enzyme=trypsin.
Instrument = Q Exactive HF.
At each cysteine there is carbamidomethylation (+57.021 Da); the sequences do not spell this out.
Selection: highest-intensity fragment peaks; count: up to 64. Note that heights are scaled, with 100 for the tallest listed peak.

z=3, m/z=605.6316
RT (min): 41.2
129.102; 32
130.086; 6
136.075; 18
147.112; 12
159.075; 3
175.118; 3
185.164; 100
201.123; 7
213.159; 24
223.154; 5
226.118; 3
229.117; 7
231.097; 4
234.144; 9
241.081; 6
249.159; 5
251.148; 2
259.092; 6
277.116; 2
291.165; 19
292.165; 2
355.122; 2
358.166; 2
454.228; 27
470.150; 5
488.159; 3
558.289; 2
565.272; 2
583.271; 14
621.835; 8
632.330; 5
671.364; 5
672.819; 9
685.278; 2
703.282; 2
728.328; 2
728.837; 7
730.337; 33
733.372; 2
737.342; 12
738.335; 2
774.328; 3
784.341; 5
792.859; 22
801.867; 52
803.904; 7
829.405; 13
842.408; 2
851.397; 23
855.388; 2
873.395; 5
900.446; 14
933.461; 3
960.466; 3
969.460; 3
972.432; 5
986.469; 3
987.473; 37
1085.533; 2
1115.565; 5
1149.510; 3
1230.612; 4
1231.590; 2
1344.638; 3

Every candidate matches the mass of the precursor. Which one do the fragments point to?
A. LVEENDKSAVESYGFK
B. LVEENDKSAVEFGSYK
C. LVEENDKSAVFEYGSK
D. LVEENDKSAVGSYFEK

LVEENDKSAVFEYGSK, choice C.

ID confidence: confident
Peak labels:
129.10: y1-H2O
130.09: y1-NH3
136.08: imm. Y
147.11: y1
159.08: internal-SA
185.16: a2
201.12: internal-VE-CO
213.16: b2
229.12: internal-VE
231.10: internal-EE-CO
234.14: y2
241.08: internal-EE-H2O
259.09: internal-EE
277.12: internal-FE
291.17: y3
454.23: y4
488.16: internal-EEND
558.29: y10^2
583.27: y5
672.82: y12^2
728.84: y13-NH3^2
730.34: y6
737.34: y13^2
792.86: y14-H2O^2
801.87: y14^2
829.41: y7
851.40: y15^2
900.45: y8
969.46: b9-NH3
986.47: b9
987.47: y9
1085.53: b10
1115.57: y10
1344.64: y12